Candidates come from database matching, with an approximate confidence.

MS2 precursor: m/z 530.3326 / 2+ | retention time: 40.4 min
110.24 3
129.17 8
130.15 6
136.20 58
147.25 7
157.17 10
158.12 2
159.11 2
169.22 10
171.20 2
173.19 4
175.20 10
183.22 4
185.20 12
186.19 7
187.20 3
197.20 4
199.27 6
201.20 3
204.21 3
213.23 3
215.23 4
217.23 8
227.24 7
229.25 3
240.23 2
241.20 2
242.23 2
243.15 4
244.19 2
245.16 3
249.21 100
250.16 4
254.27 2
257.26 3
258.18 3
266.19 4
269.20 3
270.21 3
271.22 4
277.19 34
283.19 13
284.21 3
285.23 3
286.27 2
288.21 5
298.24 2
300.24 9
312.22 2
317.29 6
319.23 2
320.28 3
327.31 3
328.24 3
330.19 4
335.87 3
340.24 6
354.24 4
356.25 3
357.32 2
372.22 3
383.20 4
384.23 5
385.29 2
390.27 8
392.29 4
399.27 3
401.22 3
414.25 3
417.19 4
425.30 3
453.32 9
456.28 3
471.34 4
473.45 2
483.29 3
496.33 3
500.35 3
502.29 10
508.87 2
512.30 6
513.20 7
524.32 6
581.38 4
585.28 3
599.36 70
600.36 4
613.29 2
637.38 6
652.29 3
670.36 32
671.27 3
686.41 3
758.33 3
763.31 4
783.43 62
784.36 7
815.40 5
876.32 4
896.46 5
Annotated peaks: 147.25 is y1, 317.29 is y3, 502.29 is y4, 599.36 is y5, 670.36 is y6, 783.43 is y7, 277.19 is b2, 390.27 is b3, 249.21 is a2, 300.24 is y3-NH3 or y5^2, 600.36 is y5 13C, 671.27 is y6 13C, 784.36 is y7 13C
Top candidate: YILAPK[Carbamidomethyl]GLK - 0.40; or YILAPKGLK[Carbamidomethyl] - 0.05

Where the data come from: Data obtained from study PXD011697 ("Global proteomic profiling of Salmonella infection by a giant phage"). The sample under study is from Salmonella phage SPN3US. The sample: material: cells; medium: M9CA medium with glucose. Digestion of the proteins employed trypsin. Acquisition was done on Orbitrap Fusion Lumos. Fragment tolerance: 0.5 m/z.